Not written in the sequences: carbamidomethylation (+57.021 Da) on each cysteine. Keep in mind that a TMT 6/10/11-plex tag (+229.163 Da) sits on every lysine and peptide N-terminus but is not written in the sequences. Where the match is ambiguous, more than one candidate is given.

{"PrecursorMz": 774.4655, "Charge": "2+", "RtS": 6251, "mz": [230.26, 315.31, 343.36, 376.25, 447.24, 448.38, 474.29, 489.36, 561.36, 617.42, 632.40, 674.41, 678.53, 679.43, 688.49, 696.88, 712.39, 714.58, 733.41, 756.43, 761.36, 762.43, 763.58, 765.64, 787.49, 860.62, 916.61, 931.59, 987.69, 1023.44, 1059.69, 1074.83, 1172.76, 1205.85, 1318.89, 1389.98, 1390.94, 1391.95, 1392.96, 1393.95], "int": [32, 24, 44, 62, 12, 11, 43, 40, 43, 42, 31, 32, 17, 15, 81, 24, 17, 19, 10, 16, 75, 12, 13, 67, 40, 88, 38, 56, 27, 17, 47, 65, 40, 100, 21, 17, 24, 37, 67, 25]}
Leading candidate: IMSAEVAQLK [0.99]
Mods: only the fixed ones
Elemental formula: C63[13C]8H124N14[15N]2O19S
Monoisotopic mass: 1546.9158 Da
Mass error: +0.4 ppm
Share of listed intensity explained: 72%
Cleavages seen: 9 of 9
Protein's organism: Paratrimastix pyriformis
Annotation:
y1: 376.25
y2: 489.36
y3: 617.42
y4: 688.49
y5: 787.49
y6: 916.61
y7: 987.69
y8: 1074.83
y9: 1205.85
b1: 343.36
b2: 474.29
b3: 561.36
b4: 632.40
b5: 761.36
b6: 860.62
b7: 931.59
b8: 1059.69
b9: 1172.76
a1: 315.31
a5: 733.41
p-H2O²⁺: 765.64
b5 isotope: 762.43

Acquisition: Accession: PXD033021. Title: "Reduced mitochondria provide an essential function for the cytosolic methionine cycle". The sample is from Paratrimastix pyriformis. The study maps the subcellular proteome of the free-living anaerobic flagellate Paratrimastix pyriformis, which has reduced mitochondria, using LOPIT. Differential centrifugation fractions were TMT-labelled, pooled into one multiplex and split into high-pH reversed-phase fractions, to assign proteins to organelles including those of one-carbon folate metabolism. Recorded for this sample: material: cells; tmt channels: differential centrifugation subcellular fractions (LOPIT). The protease here was trypsin. MS2 spectra: CID, acquired on Orbitrap Fusion. Expect fragment mass errors of up to 0.5 m/z.